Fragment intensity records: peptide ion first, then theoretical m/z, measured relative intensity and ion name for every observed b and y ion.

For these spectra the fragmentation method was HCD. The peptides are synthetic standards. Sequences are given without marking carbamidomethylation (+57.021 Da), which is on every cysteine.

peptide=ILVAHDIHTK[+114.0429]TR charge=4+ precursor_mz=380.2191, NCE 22
BEGIN PEAKS
227.18 [6.0] [b2]
276.17 [5.0] [y2]
310.18 [3.0] [y4++]
374.53 [14.0] [y8+++]
378.71 [2.0] [y5++]
398.21 [19.0] [y9+++]
431.23 [77.0] [y10+++]
435.25 [12.0] [y6++]
450.26 [5.0] [b8++]
468.93 [100.0] [y11+++]
492.76 [10.0] [y7++]
518.30 [3.0] [y3]
561.29 [22.0] [y8++]
596.81 [58.0] [y9++]
619.35 [8.0] [y4]
646.35 [10.0] [y10++]
756.41 [4.0] [y5]
END PEAKS

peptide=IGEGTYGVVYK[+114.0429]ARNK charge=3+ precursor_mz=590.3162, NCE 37
BEGIN PEAKS
131.08 [3.0] [y2++]
147.11 [20.0] [y1]
171.11 [32.0] [b2]
261.16 [6.0] [y2]
300.16 [4.0] [b3]
365.72 [3.0] [y5++]
417.26 [12.0] [y3]
447.25 [12.0] [y6++]
488.29 [36.0] [y4]
496.79 [18.0] [y7++]
546.32 [6.0] [y8++]
574.83 [21.0] [y9++]
656.36 [18.0] [y10++]
706.89 [5.0] [y11++]
730.43 [41.0] [y5]
735.40 [14.0] [y12++]
777.38 [1.0] [b8]
799.92 [3.0] [y13++]
828.43 [15.0] [y14++]
893.50 [98.0] [y6]
992.56 [100.0] [y7]
1091.63 [20.0] [y8]
1148.65 [68.0] [y9]
1311.72 [22.0] [y10]
1412.76 [2.0] [y11]
1469.79 [2.0] [y12]
END PEAKS

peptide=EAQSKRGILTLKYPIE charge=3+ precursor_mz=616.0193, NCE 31
BEGIN PEAKS
148.06 [50.0] [y1]
201.09 [13.6] [b2]
261.14 [13.6] [y2]
329.15 [9.1] [b3]
358.20 [100.0] [y3]
435.74 [9.1] [b8++]
492.29 [9.1] [b9++]
521.26 [36.4] [y4]
599.35 [13.6] [b11++]
649.36 [13.6] [y5]
651.89 [9.1] [y11++]
663.40 [36.4] [b12++]
715.94 [9.1] [y12++]
744.93 [63.6] [b13++]
759.46 [45.5] [y13++]
762.44 [9.1] [y6]
793.46 [13.6] [b14++]
823.49 [27.3] [y14++]
850.00 [18.2] [b15++]
859.00 [4.5] [y15++]
863.49 [22.7] [y7]
870.48 [4.5] [b8]
976.57 [9.1] [y8]
END PEAKS

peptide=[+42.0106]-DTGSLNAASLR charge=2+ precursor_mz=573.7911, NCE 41
BEGIN PEAKS
175.12 [88.0] [y1]
259.09 [13.0] [b2]
288.20 [12.0] [y2]
316.11 [16.0] [b3]
375.24 [30.0] [y3]
403.15 [7.0] [b4]
446.27 [41.0] [y4]
517.31 [56.0] [y5]
631.35 [100.0] [y6]
701.31 [3.0] [b7]
744.44 [40.0] [y7]
831.47 [25.0] [y8]
888.49 [26.0] [y9]
989.54 [3.0] [y10]
END PEAKS

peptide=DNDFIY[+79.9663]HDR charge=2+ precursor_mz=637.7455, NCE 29
BEGIN PEAKS
175.12 [21.0] [y1]
230.08 [24.0] [b2]
290.15 [13.0] [y2]
335.62 [4.0] [y4++]
345.10 [66.0] [b3]
392.16 [11.0] [y5++]
427.20 [24.0] [y3]
465.70 [29.0] [y6++]
492.17 [13.0] [b4]
493.18 [3.0] [b7++]
523.21 [27.0] [y7++]
580.23 [17.0] [y8++]
605.26 [3.0] [b5]
670.23 [100.0] [y4]
783.32 [76.0] [y5]
930.39 [37.0] [y6]
1045.41 [25.0] [y7]
1100.37 [3.0] [b8]
END PEAKS

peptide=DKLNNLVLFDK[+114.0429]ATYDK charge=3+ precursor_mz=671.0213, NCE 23
BEGIN PEAKS
147.11 [26.0] [y1]
244.13 [16.0] [b2]
262.14 [18.0] [y2]
349.70 [36.0] [b6++]
357.21 [13.0] [b3]
399.23 [49.0] [b7++]
420.22 [21.0] [y6++]
425.20 [24.0] [y3]
455.77 [25.0] [b8++]
471.26 [9.0] [b4]
477.73 [16.0] [y7++]
526.25 [36.0] [y4]
529.31 [7.0] [b9++]
551.26 [65.0] [y8++]
585.30 [30.0] [b5]
597.29 [49.0] [y5]
607.81 [62.0] [y9++]
657.34 [25.0] [y10++]
698.38 [64.0] [b6]
707.89 [14.0] [b11++]
743.41 [17.0] [b12++]
797.45 [87.0] [b7]
827.93 [14.0] [y13++]
839.43 [34.0] [y6]
875.46 [25.0] [b14++]
884.47 [58.0] [y14++]
910.54 [64.0] [b8]
932.98 [25.0] [b15++]
954.45 [56.0] [y7]
1057.60 [15.0] [b9]
1101.52 [100.0] [y8]
1172.63 [11.0] [b10]
1214.61 [76.0] [y9]
1313.67 [17.0] [y10]
END PEAKS

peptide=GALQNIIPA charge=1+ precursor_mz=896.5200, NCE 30
BEGIN PEAKS
187.11 [37.0] [y2]
242.15 [52.2] [b3]
300.19 [9.8] [y3]
370.21 [22.8] [b4]
484.25 [33.7] [b5]
597.34 [100.0] [b6]
710.42 [34.8] [b7]
END PEAKS

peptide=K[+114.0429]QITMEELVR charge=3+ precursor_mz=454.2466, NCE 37
BEGIN PEAKS
175.12 [89.0] [y1]
274.19 [41.0] [y2]
371.20 [36.0] [b2]
387.27 [64.0] [y3]
484.29 [28.0] [b3]
495.77 [3.0] [y8++]
516.31 [82.0] [y4]
585.34 [25.0] [b4]
645.36 [100.0] [y5]
716.38 [14.0] [b5]
776.40 [42.0] [y6]
877.44 [21.0] [y7]
END PEAKS

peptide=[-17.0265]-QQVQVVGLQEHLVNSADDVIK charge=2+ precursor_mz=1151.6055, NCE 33
BEGIN PEAKS
147.11 [21.0] [y1]
240.10 [22.0] [b2]
260.20 [25.0] [y2]
339.17 [65.0] [b3]
359.27 [9.0] [y3]
467.22 [100.0] [b4]
474.29 [13.0] [y4]
566.29 [74.0] [b5]
589.32 [7.0] [y5]
605.82 [2.0] [y11++]
660.36 [7.0] [y6]
665.36 [18.0] [b6]
722.38 [15.0] [b7]
747.39 [9.0] [y7]
778.41 [4.0] [b14++]
790.92 [3.0] [y14++]
819.43 [15.0] [y15++]
835.47 [4.0] [b8]
861.43 [23.0] [y8]
868.96 [7.0] [y16++]
918.50 [5.0] [y17++]
960.50 [19.0] [y9]
1073.58 [12.0] [y10]
1210.64 [14.0] [y11]
1229.63 [11.0] [b11]
1339.69 [11.0] [y12]
1342.71 [7.0] [b12]
1441.78 [11.0] [b13]
1467.74 [6.0] [y13]
1555.82 [3.0] [b14]
1580.83 [3.0] [y14]
1637.85 [26.0] [y15]
1736.92 [9.0] [y16]
1835.99 [3.0] [y17]
1943.95 [2.0] [b18]
END PEAKS

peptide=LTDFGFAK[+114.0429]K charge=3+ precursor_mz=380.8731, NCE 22
BEGIN PEAKS
147.11 [10.0] [y1]
215.14 [41.0] [b2]
230.65 [4.0] [y3++]
304.18 [7.0] [y4++]
330.17 [8.0] [b3]
389.25 [25.0] [y2]
406.23 [35.0] [y6++]
460.29 [65.0] [y3]
463.74 [13.0] [y7++]
477.23 [6.0] [b4]
514.26 [41.0] [y8++]
534.26 [27.0] [b5]
607.36 [46.0] [y4]
664.38 [100.0] [y5]
681.32 [7.0] [b6]
811.45 [43.0] [y6]
926.47 [6.0] [y7]
END PEAKS

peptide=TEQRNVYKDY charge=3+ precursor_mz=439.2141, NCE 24
BEGIN PEAKS
182.08 [5.0] [y1]
231.10 [19.0] [b2]
258.13 [2.0] [b4++]
297.11 [3.0] [y2]
315.15 [4.0] [b5++]
344.17 [2.0] [y5++]
364.69 [4.0] [b6++]
425.20 [5.0] [y3]
479.24 [6.0] [y7++]
515.26 [1.0] [b4]
543.27 [100.0] [y8++]
567.78 [6.0] [b9++]
588.27 [25.0] [y4]
607.79 [41.0] [y9++]
629.30 [7.0] [b5]
687.33 [2.0] [y5]
728.37 [2.0] [b6]
801.38 [1.0] [y6]
END PEAKS

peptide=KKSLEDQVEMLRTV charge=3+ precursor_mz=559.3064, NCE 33
BEGIN PEAKS
118.09 [14.0] [y1]
129.10 [44.0] [b2++]
219.13 [7.0] [y2]
257.20 [6.0] [b2]
310.18 [2.0] [y5++]
351.20 [16.0] [b6++]
374.70 [2.0] [y6++]
375.24 [20.0] [y3]
415.22 [15.0] [b7++]
424.24 [3.0] [y7++]
457.31 [3.0] [b4]
464.76 [7.0] [b8++]
488.32 [33.0] [y4]
529.28 [6.0] [b9++]
586.36 [10.0] [b5]
619.36 [63.0] [y5]
701.38 [11.0] [b6]
729.39 [2.0] [b12++]
748.40 [100.0] [y6]
829.44 [24.0] [b7]
847.47 [20.0] [y7]
928.51 [5.0] [b8]
975.53 [2.0] [y8]
1057.55 [2.0] [b9]
END PEAKS

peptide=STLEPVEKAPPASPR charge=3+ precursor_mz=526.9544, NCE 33
BEGIN PEAKS
175.12 [3.0] [y1]
189.09 [23.0] [b2]
264.15 [8.0] [y5++]
272.17 [3.0] [y2]
302.17 [6.0] [b3]
312.68 [38.0] [y6++]
359.20 [3.0] [y3]
412.24 [3.0] [y8++]
430.24 [6.0] [y4]
431.21 [6.0] [b4]
476.76 [6.0] [y9++]
526.30 [11.0] [y10++]
527.29 [56.0] [y5]
574.82 [91.0] [y11++]
624.35 [100.0] [y6]
639.35 [10.0] [y12++]
654.35 [4.0] [b13++]
695.38 [36.0] [y7]
695.89 [20.0] [y13++]
746.41 [2.0] [y14++]
756.38 [2.0] [b7]
823.48 [13.0] [y8]
952.52 [12.0] [y9]
955.51 [5.0] [b9]
1051.59 [2.0] [y10]
1148.64 [4.0] [y11]
1149.61 [2.0] [b11]
END PEAKS